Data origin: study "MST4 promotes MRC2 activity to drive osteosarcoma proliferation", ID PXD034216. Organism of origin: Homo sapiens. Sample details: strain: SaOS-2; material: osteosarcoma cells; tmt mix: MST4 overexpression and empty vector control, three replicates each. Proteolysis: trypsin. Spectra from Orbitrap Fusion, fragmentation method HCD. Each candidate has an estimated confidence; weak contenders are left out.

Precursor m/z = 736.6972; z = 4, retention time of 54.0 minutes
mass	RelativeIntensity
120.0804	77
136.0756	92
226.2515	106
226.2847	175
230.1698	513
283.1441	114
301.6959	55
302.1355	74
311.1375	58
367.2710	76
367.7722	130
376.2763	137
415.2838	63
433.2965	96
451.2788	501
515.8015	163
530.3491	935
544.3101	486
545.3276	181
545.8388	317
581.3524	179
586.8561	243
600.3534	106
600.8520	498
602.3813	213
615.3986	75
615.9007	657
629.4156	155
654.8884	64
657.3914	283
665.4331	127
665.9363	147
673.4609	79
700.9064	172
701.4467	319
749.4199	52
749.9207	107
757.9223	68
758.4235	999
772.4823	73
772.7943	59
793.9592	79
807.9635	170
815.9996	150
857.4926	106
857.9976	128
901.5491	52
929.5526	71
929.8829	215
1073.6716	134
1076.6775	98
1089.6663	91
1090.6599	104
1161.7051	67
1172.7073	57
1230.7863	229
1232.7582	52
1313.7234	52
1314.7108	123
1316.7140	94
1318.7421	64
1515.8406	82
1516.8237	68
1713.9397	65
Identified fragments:
376.2763  y1
433.2965  y2
530.3491  y3
629.4156  y4
1230.7863  y7
615.9007  y7^2
665.4331  y8^2
772.4823  y10^2
815.9996  y11^2
901.5491  b4
451.2788  b4^2
515.8015  b5^2
544.3101  b6^2
600.8520  b7^2
657.3914  b8^2
700.9064  b9^2
1515.8406  b10
758.4235  b10^2
807.9635  b11^2
857.4926  b12^2
415.2838  y2-18
749.4199  b10-18^2
302.1355  internal SDV
602.3813  internal PFK(+229.16)
120.0804  immonium F
230.1698  whole tag
665.9363  y8^2 isotope
857.9976  b12^2 isotope
ID: (+229.16)-K(+229.16)AQDEGLLSDVVPFK(+229.16)VPGK(+229.16)
Match probability: 99%
Alternatives: nothing close
PTMs: a TMT 6/10/11-plex tag on the N-terminus, a TMT 6/10/11-plex tag on K1, a TMT 6/10/11-plex tag on K15 and a TMT 6/10/11-plex tag on K19 | Monoisotopic mass: 2942.7616 Da | Error: -0.7 ppm | Cleavages seen: 13 of 18 | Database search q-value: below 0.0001 | From protein: Trifunctional enzyme subunit beta, mitochondrial (HADHB, P55084) | Protein positions: 254-272 | Organism: Homo sapiens